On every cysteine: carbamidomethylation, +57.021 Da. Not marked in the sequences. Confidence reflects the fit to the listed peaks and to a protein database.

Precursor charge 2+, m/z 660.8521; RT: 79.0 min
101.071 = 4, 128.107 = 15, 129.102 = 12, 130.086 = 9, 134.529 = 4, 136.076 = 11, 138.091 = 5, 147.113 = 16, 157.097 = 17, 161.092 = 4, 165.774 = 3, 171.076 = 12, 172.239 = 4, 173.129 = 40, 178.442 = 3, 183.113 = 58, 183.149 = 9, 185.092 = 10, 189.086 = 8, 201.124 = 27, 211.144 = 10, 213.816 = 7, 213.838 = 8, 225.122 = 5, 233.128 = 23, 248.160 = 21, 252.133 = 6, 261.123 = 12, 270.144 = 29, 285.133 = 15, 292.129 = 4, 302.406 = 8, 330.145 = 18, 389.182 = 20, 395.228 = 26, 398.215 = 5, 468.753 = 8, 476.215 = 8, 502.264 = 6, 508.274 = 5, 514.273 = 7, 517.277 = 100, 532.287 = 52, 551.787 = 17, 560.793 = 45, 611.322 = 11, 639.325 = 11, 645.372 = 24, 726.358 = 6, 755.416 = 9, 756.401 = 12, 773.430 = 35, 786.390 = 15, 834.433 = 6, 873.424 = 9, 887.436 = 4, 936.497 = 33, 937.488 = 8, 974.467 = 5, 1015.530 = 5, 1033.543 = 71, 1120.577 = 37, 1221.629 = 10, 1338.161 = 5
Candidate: VTSPYQIHFTK 99%
Mods: none; Monoisotopic mass: 1319.6874 Da; Mass error: +1.7 ppm; Intensity explained: 86%; Cleavages seen: 10 of 10; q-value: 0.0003; Observed mass: 1319.690 Da; Peptide ends: one end was not made by the enzyme; Residues the ladder does not order: none
Peak identities:
| m/z | ion |
|---|---|
| 147.11 | y1 +K |
| 248.16 | y2 +T |
| 395.23 | y3 +F |
| 532.29 | y4 +H |
| 645.37 | y5 +I |
| 773.43 | y6 +Q |
| 936.50 | y7 +Y |
| 468.75 | y7(2+) |
| 1033.54 | y8 +P |
| 517.28 | y8(2+) |
| 1120.58 | y9 +S |
| 560.79 | y9(2+) |
| 1221.63 | y10 +T |
| 611.32 | y10(2+) |
| 201.12 | b2 +VT |
| 129.10 | y1-H2O |
| 130.09 | y1-NH3 |
| 514.27 | y4-H2O |
| 755.42 | y6-H2O |
| 756.40 | y6-NH3 |
| 1015.53 | y8-H2O |
| 508.27 | y8-H2O(2+) |
| 551.79 | y9-H2O(2+) |
| 183.11 | b2-H2O |
| 270.14 | b3-H2O |
| 173.13 | a2 |
| 157.10 | internal SP-CO |
| 161.09 | internal TS-CO |
| 171.08 | internal TS-H2O |
| 185.09 | internal SP |
| 189.09 | internal TS |
| 233.13 | internal PY-CO |
| 261.12 | internal PY |
| 285.13 | internal HF |
| 292.13 | internal YQ |
| 389.18 | internal PYQ |
| 476.22 | internal SPYQ |
| 502.26 | internal PYQI |
| 639.33 | internal PYQIH |
| 786.39 | internal PYQIHF |
| 101.07 | Imm-Q |
| 136.08 | Imm-Y |

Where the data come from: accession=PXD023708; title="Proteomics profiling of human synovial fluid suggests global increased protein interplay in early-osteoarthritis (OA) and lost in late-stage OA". Species sampled: Homo sapiens. Experimental condition: material: synovial fluid; clinical group: knee osteoarthritis. Digested with trypsin. Spectra were acquired by HCD fragmentation; the instrument was Q Exactive HF-X.